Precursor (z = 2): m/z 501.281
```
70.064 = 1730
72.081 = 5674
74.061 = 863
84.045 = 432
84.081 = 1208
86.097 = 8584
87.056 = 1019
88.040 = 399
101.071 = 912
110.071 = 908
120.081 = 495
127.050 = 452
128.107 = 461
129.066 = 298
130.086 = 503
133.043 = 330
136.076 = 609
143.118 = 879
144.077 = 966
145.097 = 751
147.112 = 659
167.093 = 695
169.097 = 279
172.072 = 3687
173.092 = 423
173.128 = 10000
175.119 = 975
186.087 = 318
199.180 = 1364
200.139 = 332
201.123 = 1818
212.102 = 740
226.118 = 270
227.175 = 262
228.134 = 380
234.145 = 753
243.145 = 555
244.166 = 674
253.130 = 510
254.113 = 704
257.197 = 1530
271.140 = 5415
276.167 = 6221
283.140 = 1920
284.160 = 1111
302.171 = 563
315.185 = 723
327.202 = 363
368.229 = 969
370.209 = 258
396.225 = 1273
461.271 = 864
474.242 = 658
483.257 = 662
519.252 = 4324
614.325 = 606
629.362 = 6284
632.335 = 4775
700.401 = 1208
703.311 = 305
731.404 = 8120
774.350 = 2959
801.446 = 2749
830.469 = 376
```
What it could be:
1) SITAPANISK [90%]
PTMs: none | Theoretical neutral mass: 1000.5553 Da | Intensity explained: 42% | Measured neutral mass: 1000.547 Da | Order taken from the database: S1-I2, P5-A6, N7-I8
Ions assigned: 173.128: a_2+, 86.097: immonium L/I, 629.362: y_6+, 801.446: y_8+, 283.140: int. PAN, 201.123: b_2+, 70.064: immonium P, 396.225: int. PANI, 84.081: immonium K-NH3, 700.401: y_7+, 284.160: b_3-H2O+, 87.056: immonium N, 461.271: y_4+, 74.061: immonium T, 234.145: y_2+, 315.185: y_6++, 483.257: int. PANIS, 147.112: y_1+, 302.171: b_3+, 130.086: y_1-NH3+
Likely interfering peptide: NGVVLGADTR (2+), giving 172.072: b_2+, 175.119: y_1+, 271.140: b_3+, 276.167: y_2+, 370.209: b_4+, 519.252: y_5+, 632.335: y_6+, 731.404: y_7+, 830.469: y_8+

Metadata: Sampled organism(s): Schistosoma mansoni. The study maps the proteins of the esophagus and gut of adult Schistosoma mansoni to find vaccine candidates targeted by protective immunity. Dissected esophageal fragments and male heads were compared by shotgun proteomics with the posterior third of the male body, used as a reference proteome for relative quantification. Sample conditions: material: esophageal fragment; time: adult, 45 days after mouse infection. enzyme=trypsin.